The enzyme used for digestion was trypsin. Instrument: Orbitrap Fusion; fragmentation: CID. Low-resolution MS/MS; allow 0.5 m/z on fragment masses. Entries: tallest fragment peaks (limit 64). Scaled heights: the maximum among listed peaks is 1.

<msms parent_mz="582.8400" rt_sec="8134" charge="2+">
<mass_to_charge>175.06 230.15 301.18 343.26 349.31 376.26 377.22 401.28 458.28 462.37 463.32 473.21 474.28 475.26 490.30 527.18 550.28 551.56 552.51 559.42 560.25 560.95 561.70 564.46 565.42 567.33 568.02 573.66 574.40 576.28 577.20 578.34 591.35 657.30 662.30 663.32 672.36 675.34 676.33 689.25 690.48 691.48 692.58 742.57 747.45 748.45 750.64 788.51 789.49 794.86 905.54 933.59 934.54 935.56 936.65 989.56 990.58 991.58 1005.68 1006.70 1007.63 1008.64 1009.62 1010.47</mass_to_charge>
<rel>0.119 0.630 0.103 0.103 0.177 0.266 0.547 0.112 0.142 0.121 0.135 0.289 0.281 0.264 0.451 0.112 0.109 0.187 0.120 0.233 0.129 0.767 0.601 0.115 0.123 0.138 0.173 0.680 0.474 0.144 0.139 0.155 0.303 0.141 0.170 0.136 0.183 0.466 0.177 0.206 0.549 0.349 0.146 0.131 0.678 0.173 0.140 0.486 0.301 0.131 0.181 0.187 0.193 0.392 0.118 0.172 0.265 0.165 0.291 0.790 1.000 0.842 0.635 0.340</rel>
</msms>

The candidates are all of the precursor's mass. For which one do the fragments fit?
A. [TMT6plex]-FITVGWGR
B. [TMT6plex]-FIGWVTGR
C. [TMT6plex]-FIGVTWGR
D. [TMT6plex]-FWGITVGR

Candidate A. Compare the matched b and y ions: 12 for A, 7 for B, 8 for C and 5 for D.

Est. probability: 99%
Fragment assignments:
y1: 175.06
a1: 349.31
b1: 377.22
a2: 462.37
y4: 475.26
b2: 490.30
precursor-H2O(2+): 573.66
b3: 591.35
y6-H2O: 657.30
b4-H2O: 672.36
y6: 675.34
y6 iso1: 676.33
b4: 690.48
b5: 747.45
b5 iso1: 748.45
y7: 788.51
y7 iso1: 789.49
a6: 905.54
b6: 933.59
b7: 990.58
b7 iso1: 991.58